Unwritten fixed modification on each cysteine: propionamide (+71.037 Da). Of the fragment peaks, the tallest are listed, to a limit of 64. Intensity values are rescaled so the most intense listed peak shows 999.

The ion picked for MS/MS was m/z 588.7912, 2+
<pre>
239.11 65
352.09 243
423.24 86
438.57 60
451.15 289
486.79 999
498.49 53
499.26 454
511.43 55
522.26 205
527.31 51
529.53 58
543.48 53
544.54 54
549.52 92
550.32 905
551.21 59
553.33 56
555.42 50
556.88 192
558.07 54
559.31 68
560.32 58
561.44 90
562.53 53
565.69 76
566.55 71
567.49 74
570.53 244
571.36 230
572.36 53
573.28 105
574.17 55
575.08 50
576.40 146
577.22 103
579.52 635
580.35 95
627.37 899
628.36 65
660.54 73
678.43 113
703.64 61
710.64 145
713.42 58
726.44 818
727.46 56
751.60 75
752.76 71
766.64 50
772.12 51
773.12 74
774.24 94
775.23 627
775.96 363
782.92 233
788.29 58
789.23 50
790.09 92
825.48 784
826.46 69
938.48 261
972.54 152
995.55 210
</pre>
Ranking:
1) GFM(ox)VVKPYGY - 99%
PTMs: oxidation on M3
Calculated monoisotopic mass: 1175.5685 Da
Matched intensity: 61%
Cleavages seen: 7 of 9
Organism: Clostridioides difficile
Peak assignments:
- 239.11: y2
- 352.09: b3
- 423.24: a4
- 451.15: b4
- 486.79: y8++
- 499.26: y4
- 550.32: b5
- 551.21: b5 iso1
- 579.52: precursor-H2O++
- 627.37: y5
- 628.36: y5 iso1
- 660.54: b6-H2O
- 678.43: b6
- 726.44: y6
- 727.46: y6 iso1
- 825.48: y7
- 826.46: y7 iso1
- 938.48: b8
- 972.54: y8
- 995.55: b9

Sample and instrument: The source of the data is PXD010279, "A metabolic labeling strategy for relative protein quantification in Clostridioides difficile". Organism(s): Clostridioides difficile 630. Proteolysis was carried out with trypsin. Spectra were acquired by CID fragmentation; the instrument was LTQ Orbitrap Velos. Expect fragment mass errors of up to 0.5 m/z.